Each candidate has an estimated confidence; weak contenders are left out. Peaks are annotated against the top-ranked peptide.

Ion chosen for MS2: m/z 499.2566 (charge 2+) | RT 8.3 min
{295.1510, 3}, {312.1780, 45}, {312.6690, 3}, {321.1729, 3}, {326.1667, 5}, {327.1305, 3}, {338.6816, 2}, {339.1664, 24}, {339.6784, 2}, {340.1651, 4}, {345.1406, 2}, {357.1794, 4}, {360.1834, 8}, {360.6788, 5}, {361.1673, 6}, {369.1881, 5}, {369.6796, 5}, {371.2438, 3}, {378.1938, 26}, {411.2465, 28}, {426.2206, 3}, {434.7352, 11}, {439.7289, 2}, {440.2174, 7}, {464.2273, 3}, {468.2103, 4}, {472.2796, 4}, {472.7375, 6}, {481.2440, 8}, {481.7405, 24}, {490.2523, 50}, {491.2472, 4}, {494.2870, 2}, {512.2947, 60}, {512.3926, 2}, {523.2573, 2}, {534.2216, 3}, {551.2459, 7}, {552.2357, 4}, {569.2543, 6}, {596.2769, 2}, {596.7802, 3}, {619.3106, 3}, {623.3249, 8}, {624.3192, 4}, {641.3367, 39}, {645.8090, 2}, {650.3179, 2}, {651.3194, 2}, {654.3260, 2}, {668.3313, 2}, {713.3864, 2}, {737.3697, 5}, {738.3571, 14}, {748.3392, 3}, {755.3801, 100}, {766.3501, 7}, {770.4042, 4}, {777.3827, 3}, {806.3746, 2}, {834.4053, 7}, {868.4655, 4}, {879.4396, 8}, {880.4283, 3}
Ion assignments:
m/z 755.3801: y6
m/z 512.2947: y4
m/z 490.2523: prec-H2O²⁺
m/z 312.1780: y2
m/z 641.3367: y5
m/z 411.2465: y3
m/z 378.1938: y6²⁺
m/z 339.1664: b3-H2O
m/z 738.3571: y6-NH3
m/z 434.7352: y7²⁺
m/z 623.3249: y5-H2O
m/z 569.2543: b5-H2O
m/z 369.6796: y6-NH3²⁺
m/z 737.3697: y6-H2O
m/z 369.1881: y6-H2O²⁺
m/z 468.2103: b4-H2O
m/z 868.4655: y7
m/z 357.1794: b3
m/z 295.1510: y2-NH3
m/z 327.1305: internal NET-H2O
m/z 321.1729: y5²⁺
m/z 426.2206: y7-NH3²⁺
m/z 806.3746: b7-NH3
m/z 345.1406: internal NET
m/z 494.2870: y4-H2O
m/z 668.3313: b6-H2O
Call: ELNETVHR
Confidence in the match: 0.99
Alternative assignments: none
Chemical formula: C41H68N14O15; Calculated monoisotopic mass: 996.4989 Da; Precursor mass error: -0.2 ppm; Share of listed intensity explained: 73%; Bonds covered: 6 of 7; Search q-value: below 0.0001

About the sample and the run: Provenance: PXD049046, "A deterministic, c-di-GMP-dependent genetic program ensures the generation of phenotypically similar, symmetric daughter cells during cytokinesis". This one is from Myxococcus xanthus. Recorded for this sample: material: cells; treatment: biotin 100 µM and cephalexin 35 µg/ml; time: 4 h; medium: 1% CTT liquid medium; extract: streptavidin enrichment of biotinylated proteins, on-bead tryptic digest. Proteolytic enzyme: trypsin. Instrument and fragmentation method: Orbitrap Exploris 480, HCD.